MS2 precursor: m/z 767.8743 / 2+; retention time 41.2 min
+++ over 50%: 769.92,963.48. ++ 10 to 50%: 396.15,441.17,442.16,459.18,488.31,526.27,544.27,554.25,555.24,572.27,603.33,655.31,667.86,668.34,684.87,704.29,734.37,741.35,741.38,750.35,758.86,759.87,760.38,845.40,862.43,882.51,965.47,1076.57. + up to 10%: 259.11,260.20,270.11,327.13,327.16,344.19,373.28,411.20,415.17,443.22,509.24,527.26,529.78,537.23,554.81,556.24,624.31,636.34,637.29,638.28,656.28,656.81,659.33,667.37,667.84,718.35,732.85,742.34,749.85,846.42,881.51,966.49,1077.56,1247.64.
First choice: EASGNITQMDDIIK (confident, 99%)
Modifications: none; Precursor mass error: -0.3 ppm; Matched intensity: 55%; Backbone bonds with an ion: 10 of 13; From protein: 4-hydroxy-tetrahydrodipicolinate synthase (dapA, A0AAE4RZI4); Residues: 167-180
Annotation: 963.48: y8 | 734.37: y6 | 862.43: y7 | 572.27: b6 | 554.25: b6-H2O | 555.24: b6-NH3 | 442.16: b5-NH3 | 603.33: y5 | 441.17: b5-H2O | 459.18: b5 | 655.31: b7-H2O | 1076.57: y9 | 544.27: a6 | 488.31: y4 | 758.86: precursor-H2O++ | 845.40: y7-NH3 | 667.84: y12++ | 659.33: y12-NH3++ | 1247.64: y11 | 327.13: b4-H2O | 624.31: y11++ | 656.28: b7-NH3 | 260.20: y2 | 373.28: y3 | 270.11: b3-H2O | 529.78: y9-H2O++

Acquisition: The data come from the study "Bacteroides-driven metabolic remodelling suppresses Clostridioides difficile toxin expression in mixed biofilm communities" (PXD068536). This sample is of Phocaeicola dorei CL02T00C15 origin. Recorded for this sample: strain: CL02T00C15; medium: SAB+ broth. Proteolytic enzyme: trypsin. These spectra were measured on timsTOF Pro.